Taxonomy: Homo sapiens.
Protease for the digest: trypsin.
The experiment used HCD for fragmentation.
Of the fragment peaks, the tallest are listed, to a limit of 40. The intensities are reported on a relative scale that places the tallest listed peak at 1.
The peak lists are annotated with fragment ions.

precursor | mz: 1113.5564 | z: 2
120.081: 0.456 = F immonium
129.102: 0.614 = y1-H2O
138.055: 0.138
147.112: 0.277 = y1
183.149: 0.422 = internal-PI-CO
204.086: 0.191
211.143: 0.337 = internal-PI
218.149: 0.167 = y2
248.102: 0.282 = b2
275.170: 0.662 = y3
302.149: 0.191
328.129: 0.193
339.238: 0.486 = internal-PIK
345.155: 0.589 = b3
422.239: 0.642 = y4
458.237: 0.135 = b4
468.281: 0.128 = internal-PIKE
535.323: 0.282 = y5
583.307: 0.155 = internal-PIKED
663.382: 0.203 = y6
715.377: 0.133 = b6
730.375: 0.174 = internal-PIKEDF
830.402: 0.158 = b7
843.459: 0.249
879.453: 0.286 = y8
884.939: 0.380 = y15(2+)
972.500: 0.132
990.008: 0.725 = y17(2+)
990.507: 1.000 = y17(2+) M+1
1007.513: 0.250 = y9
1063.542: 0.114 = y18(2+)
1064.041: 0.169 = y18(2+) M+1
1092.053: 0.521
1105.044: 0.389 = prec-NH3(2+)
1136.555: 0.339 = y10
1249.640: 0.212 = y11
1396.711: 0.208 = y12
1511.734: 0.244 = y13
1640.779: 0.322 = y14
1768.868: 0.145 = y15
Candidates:
1. [Carbamyl]-GFPIKEDFLEQSEQLFGAK (0.99)
Chemical formula: C102H152N24O32; Calculated monoisotopic mass: 2225.1004 Da; Matched intensity: 87%; Protein: Alpha-2-antiplasmin (SERPINF2, P08697); Location: 171-189; Organism: Homo sapiens; Precursor neutral mass: 2225.098 Da